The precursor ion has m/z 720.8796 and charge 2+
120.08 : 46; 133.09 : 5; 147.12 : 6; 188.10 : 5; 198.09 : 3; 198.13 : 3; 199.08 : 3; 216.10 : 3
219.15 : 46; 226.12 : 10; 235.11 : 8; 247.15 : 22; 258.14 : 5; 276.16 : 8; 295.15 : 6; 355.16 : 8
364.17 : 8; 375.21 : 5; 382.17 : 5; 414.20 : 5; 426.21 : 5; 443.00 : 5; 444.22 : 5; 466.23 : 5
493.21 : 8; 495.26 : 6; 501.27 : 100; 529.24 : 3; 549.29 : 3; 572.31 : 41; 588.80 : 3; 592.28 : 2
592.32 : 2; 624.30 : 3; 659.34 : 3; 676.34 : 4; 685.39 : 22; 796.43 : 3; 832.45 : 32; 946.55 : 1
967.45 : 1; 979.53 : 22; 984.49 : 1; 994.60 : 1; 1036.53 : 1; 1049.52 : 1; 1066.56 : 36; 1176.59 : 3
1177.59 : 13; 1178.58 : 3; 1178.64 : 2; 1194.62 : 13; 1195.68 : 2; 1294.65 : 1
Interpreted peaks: 276.16 is y2, 501.27 is y4, 572.31 is y5, 685.39 is y6, 832.45 is y7, 979.53 is y8, 1066.56 is y9, 1194.62 is y10, 247.15 is b2, 375.21 is b3, 1294.65 is b11, 258.14 is y2-H2O, 1049.52 is y9-NH3, 1176.59 is y10-H2O, 1177.59 is y10-NH3, 588.80 is y10-H2O²⁺, 444.22 is b4-H2O, 592.28 is b5-NH3, 219.15 is a2, 226.12 is int(PQ), 235.11 is int(SF), 355.16 is int(PQE), 495.26 is int(SFFL), 120.08 is F immonium
Likeliest peptide: FVQSFFLAPQEK
Confidence in the match: high, 99%
Modifications: none
Elemental formula: C70H101N15O18
Theoretical neutral mass: 1439.7449 Da
Mass error: -0.2 ppm
Backbone bonds with an ion: 9 of 11
Taxon: Cicer arietinum
Order not shown by the fragments: F1-V2, P9-Q10

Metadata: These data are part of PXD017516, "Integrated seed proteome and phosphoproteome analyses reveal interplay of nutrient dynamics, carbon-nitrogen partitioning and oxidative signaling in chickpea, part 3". The sample was obtained from Cicer arietinum. Phosphoproteome study of chickpea seeds across three sequential developmental phases (nutrient synthesis, accumulation and utilization), spanning the photoheterotrophic developing seed to mature and germinating seeds. TiO2-enriched phosphopeptides from each phase were analysed in triplicate. The enzyme used for digestion was trypsin. MS used: TripleTOF 6600.